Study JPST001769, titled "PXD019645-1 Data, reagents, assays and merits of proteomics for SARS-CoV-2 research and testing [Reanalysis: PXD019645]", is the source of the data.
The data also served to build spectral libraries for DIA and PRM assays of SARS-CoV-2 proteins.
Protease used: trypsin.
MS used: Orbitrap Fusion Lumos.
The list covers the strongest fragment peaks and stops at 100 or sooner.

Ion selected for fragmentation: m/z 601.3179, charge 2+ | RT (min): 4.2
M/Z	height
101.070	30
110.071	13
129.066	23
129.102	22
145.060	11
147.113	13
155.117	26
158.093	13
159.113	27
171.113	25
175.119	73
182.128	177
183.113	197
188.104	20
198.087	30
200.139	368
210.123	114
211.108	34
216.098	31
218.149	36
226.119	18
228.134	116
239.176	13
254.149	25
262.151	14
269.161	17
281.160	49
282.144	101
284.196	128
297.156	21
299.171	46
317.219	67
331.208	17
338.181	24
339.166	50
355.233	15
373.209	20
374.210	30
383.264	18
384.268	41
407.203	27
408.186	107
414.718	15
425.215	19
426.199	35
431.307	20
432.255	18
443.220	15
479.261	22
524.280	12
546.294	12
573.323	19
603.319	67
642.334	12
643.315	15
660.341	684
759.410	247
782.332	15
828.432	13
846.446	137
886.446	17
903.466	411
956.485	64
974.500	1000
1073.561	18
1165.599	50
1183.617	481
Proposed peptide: QVAGSVGGNTGVR
Assignment confidence: almost certain
Modifications: none; Monoisotopic mass: 1200.6211 Da; Precursor mass error: +0.1 ppm; Matched intensity: 70%; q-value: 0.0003; Neutral mass: 1200.621 Da; Residues whose order the peaks leave open: G11-V12
Ion assignments: y1 at 175.119 | y3 at 331.208 | y4 at 432.255 | y5 at 546.294 | y6 at 603.319 | y7 at 660.341 | y8 at 759.410 | y9 at 846.446 | y10 at 903.466 | y11 at 974.500 | y12 at 1073.561 | b2 at 228.134 | b3 at 299.171 | b5 at 443.220 | y1-NH3 at 158.093 | y7-H2O at 642.334 | y7-NH3 at 643.315 | y9-H2O at 828.432 | y9-H2O^2 at 414.718 | y11-H2O at 956.485 | b2-H2O at 210.123 | b2-NH3 at 211.108 | b3-H2O at 281.160 | b3-NH3 at 282.144 | b4-H2O at 338.181 | b4-NH3 at 339.166 | b5-H2O at 425.215 | b5-NH3 at 426.199 | b6-H2O at 524.280 | a1 at 101.070 | a2 at 200.139 | AG internal at 129.066 | GS internal at 145.060 | VA internal at 171.113 | NT-CO internal at 188.104 | NT-H2O internal at 198.087 | NT internal at 216.098